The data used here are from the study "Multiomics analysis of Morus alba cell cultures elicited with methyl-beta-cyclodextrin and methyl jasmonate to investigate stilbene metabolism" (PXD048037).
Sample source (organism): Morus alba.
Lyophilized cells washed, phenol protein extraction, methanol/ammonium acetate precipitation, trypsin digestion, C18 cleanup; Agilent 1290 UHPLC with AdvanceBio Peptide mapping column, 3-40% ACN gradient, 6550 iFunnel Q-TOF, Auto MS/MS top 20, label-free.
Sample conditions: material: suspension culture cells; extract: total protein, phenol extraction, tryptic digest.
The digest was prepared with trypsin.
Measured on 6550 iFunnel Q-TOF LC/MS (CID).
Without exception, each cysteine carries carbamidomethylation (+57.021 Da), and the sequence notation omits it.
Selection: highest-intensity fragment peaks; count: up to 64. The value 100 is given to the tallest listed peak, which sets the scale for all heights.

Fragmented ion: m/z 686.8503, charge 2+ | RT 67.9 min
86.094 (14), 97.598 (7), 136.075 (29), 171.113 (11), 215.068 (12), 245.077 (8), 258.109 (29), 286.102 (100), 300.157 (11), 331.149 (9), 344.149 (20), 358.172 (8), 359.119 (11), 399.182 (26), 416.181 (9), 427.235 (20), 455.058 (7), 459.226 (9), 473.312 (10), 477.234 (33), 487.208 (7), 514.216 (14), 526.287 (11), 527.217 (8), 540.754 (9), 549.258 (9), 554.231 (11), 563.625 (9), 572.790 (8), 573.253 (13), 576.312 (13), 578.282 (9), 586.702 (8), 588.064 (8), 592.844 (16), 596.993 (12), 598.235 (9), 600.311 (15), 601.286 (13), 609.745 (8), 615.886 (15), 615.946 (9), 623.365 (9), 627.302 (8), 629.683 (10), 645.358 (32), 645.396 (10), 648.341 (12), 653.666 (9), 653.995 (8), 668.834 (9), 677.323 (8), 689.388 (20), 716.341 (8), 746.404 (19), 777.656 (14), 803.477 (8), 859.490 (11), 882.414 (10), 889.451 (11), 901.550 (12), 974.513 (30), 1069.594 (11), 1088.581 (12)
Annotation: y5 473.312, y7 645.358, y8 746.404, y9 859.490, y10 974.513, b2 215.068, b3 286.102, b4 399.182, b5 514.216, b6 627.302, y11-H2O 1069.594, a3 258.109, int DAI 300.157, immonium L/I 86.094
Potential peptides:
* [Acetyl]-GDAIDLTGDGGVIK, firm, 99%
Modified residues: acetylation on the N-terminus
Molecular formula: C58H97N15O23
Calculated monoisotopic mass: 1371.6882 Da
Share of listed intensity explained: 36%
Cleavages seen: 7 of 13
From protein: peptidylprolyl isomerase (L484_025337, W9RQL9)
Measured neutral mass: 1371.686 Da
Order not fixed by the main ion series: G1-D2, G8-D9, G10-K14